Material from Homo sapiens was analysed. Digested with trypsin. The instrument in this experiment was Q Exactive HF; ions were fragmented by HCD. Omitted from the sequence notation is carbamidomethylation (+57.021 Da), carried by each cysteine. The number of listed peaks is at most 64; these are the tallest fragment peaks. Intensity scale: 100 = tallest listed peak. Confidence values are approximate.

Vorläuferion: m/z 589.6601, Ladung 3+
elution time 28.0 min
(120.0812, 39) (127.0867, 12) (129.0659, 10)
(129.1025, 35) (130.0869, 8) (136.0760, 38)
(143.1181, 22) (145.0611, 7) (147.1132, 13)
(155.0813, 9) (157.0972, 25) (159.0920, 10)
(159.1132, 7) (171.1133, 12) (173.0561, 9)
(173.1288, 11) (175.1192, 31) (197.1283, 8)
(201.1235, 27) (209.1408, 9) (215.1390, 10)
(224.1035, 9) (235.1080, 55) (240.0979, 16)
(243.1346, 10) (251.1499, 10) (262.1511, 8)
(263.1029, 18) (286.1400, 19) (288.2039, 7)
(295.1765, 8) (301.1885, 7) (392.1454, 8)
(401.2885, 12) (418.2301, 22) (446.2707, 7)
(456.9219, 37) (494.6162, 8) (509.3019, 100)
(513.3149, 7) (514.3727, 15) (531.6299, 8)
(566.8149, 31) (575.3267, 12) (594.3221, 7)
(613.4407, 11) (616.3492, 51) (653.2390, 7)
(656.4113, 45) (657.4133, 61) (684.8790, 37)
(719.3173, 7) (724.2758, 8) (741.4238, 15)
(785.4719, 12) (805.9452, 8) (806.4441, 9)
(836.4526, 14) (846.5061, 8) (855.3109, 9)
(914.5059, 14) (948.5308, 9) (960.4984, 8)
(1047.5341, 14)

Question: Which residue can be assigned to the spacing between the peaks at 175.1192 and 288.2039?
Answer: Observed 113.0847, residue mass 113.0841, matched to leucine or isoleucine (L/I).

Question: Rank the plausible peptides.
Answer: [Carbamyl]-LELHVDGPPPRPQLR
Posterior probability: 85%
Lower-ranked matches: nothing close

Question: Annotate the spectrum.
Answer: [(509.3019, "y9^2"), (616.3492, "y11^2"), (684.8790, "y12^2"), (456.9219, "y12^3"), (129.1025, "a1"), (175.1192, "y1"), (566.8149, "y10^2"), (157.0972, "b1"), (286.1400, "b2"), (741.4238, "y13^2"), (806.4441, "y14^2 iso1"), (494.6162, "y13^3"), (805.9452, "y14^2"), (288.2039, "y2"), (513.3149, "y4")]